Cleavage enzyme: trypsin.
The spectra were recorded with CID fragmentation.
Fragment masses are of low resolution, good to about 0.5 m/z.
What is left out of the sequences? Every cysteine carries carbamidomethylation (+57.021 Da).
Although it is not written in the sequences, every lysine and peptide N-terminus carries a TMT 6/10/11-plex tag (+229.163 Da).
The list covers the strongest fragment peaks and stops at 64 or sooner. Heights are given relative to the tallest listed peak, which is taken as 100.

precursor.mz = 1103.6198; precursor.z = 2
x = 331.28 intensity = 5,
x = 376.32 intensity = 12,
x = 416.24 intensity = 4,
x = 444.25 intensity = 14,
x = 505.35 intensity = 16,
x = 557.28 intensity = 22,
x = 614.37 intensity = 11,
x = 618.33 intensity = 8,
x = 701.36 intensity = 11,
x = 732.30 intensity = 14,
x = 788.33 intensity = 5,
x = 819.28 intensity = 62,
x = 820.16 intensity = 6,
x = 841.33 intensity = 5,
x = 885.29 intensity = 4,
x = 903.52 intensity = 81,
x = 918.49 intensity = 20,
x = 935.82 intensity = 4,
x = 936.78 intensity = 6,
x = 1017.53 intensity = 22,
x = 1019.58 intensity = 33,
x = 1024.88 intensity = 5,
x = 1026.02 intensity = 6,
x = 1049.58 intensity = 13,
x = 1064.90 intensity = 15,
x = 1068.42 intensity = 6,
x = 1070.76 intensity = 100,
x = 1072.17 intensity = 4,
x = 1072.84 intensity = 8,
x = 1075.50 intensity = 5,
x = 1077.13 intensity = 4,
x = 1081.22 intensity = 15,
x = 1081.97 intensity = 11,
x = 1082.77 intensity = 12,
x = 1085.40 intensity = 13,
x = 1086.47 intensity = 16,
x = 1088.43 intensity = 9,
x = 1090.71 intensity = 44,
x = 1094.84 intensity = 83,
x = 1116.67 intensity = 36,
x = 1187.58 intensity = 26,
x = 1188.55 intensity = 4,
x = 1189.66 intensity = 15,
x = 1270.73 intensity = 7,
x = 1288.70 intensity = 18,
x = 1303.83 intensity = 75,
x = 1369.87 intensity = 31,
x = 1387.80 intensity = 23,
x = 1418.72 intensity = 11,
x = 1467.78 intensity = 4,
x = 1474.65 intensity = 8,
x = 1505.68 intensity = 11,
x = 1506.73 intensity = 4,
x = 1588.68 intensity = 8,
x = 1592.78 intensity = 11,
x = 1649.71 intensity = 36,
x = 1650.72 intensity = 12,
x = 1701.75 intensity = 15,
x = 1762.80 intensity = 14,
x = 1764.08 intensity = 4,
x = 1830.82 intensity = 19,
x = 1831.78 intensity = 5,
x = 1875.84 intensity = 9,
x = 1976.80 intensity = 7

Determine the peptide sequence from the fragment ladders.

A neutral mass of 2205.225 Da follows from the precursor at m/z 1103.6198 with charge 2+.

y series from the C-terminal end, starting value H2O + H+ (19.018):
y1 376.32: +357.30 = K(+229.16)
y2 505.35: +129.03 = E
y3 618.33: +112.98 = L/I
y4 732.30: +113.97 = N
y5 819.28: +86.98 = S
y6 918.49: +99.21 = V
y7 1019.58: +101.09 = T
y8 1090.71: +71.13 = A
y9 1189.66: +98.95 = V
y10 1303.83: +114.17 = N
y11 1418.72: +114.89 = D
y12 1505.68: +86.96 = S
y13 1592.78: +87.10 = S
y14 1649.71: +56.93 = G
y15 1762.80: +113.09 = L/I
y16 1875.84: +113.04 = L/I
MH+ exceeds the last y ion by 330.39, corresponding to T with the terminal +229.16

b ions in order from the N-terminus, measured from a proton (1.007):
b1 331.28: +330.27 = T with the terminal +229.16
b2 444.25: +112.97 = L/I
b3 557.28: +113.03 = L/I
b4 614.37: +57.09 = G
b5 701.36: +86.99 = S
b6 788.33: +86.97 = S
b7 903.52: +115.19 = D
b8 1017.53: +114.01 = N
b9 1116.67: +99.14 = V
b10 1187.58: +70.91 = A
b11 1288.70: +101.12 = T
b12 1387.80: +99.10 = V
b13 1474.65: +86.85 = S
b14 1588.68: +114.03 = N
b15 1701.75: +113.07 = L/I
b16 1830.82: +129.07 = E
Spacing between the final b ion and MH+ minus water: 357.40 = K(+229.16)

The peptide TLLGSSDNVATVSNIEK is the match, with a theoretical mass of 2205.226 Da. These steps cannot tell L from I.

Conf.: 99%
Fragment matches:
| m/z | ion |
|---|---|
| 376.32 | y1 |
| 505.35 | y2 |
| 618.33 | y3 |
| 732.30 | y4 |
| 819.28 | y5 |
| 918.49 | y6 |
| 1019.58 | y7 |
| 1090.71 | y8 |
| 1189.66 | y9 |
| 1303.83 | y10 |
| 1418.72 | y11 |
| 1505.68 | y12 |
| 1592.78 | y13 |
| 1649.71 | y14 |
| 1762.80 | y15 |
| 1875.84 | y16 |
| 331.28 | b1 |
| 444.25 | b2 |
| 557.28 | b3 |
| 614.37 | b4 |
| 701.36 | b5 |
| 788.33 | b6 |
| 903.52 | b7 |
| 1017.53 | b8 |
| 1116.67 | b9 |
| 1187.58 | b10 |
| 1288.70 | b11 |
| 1387.80 | b12 |
| 1474.65 | b13 |
| 1588.68 | b14 |
| 1701.75 | b15 |
| 1830.82 | b16 |
| 885.29 | b7-H2O |
| 1270.73 | b11-H2O |
| 416.24 | a2 |
| 1094.84 | prec-H2O^2 |
| 820.16 | y5 isotope |
| 1188.55 | b10 isotope |
| 1506.73 | y12 isotope |
| 1650.72 | y14 isotope |
| 1831.78 | b16 isotope |